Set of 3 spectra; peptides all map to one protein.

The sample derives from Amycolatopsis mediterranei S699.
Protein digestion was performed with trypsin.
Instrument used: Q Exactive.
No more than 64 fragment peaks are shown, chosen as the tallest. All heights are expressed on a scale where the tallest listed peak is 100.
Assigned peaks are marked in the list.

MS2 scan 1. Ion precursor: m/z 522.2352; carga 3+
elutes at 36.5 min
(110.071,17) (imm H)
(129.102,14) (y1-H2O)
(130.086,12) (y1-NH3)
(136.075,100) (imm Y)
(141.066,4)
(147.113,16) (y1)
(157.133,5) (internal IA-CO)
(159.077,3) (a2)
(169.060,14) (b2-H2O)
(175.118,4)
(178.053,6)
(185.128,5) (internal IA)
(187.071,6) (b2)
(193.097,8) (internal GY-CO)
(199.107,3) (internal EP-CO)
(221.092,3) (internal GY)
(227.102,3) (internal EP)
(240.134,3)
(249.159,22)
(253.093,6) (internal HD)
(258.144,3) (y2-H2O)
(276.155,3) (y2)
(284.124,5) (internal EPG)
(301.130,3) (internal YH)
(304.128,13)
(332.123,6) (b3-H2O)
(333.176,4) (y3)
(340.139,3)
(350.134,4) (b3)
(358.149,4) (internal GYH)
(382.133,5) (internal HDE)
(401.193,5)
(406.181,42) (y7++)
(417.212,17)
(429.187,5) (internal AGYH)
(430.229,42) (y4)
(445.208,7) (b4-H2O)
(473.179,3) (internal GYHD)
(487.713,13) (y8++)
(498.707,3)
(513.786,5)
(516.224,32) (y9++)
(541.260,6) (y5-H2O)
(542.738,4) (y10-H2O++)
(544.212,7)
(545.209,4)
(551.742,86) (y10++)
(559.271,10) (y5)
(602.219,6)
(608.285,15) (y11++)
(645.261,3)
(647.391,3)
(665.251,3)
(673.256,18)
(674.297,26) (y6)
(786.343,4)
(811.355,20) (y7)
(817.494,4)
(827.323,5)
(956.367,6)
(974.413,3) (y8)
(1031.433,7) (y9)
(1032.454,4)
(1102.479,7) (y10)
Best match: EGYIAGYHDEPGEK 99%

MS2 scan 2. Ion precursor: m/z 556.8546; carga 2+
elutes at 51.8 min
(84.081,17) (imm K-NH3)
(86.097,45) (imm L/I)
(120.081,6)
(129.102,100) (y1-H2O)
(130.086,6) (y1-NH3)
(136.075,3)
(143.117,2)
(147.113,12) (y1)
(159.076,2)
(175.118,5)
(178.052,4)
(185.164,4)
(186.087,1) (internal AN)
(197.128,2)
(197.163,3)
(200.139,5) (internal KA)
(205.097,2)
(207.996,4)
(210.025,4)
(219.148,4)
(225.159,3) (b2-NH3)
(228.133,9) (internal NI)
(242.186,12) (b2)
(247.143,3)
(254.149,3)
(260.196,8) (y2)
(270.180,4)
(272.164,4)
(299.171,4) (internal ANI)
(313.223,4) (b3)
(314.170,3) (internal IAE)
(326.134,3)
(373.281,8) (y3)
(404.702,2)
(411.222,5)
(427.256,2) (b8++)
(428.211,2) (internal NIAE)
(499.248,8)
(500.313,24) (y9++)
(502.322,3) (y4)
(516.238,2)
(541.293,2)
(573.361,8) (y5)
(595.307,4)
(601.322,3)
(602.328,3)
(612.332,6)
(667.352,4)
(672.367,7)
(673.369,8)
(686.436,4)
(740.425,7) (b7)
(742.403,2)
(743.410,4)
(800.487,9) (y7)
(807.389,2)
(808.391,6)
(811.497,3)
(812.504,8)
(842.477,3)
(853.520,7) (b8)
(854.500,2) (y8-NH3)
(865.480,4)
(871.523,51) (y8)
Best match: LKANIAEILK 99%

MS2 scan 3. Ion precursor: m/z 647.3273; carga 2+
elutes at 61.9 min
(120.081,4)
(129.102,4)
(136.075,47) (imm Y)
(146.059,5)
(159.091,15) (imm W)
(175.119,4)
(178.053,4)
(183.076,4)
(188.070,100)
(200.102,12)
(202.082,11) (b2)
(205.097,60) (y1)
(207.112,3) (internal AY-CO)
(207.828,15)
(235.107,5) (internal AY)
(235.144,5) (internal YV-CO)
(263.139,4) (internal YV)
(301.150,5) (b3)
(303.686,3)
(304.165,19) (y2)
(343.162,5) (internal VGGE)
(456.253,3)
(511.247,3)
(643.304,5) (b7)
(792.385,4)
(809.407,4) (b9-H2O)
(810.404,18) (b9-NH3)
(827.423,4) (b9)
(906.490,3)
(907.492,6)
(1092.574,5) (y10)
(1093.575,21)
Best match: NSVGGEVLAYVW 99%

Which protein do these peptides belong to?
Small ribosomal subunit protein uS8 (rpsH, A0A9R0NRA1).

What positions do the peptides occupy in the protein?
LKANIAEILK (32-41), EGYIAGYHDEPGEK (43-56), NSVGGEVLAYVW (121-132).

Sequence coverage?
The sequence coverage is 36 of 132 residues, equal to 27%.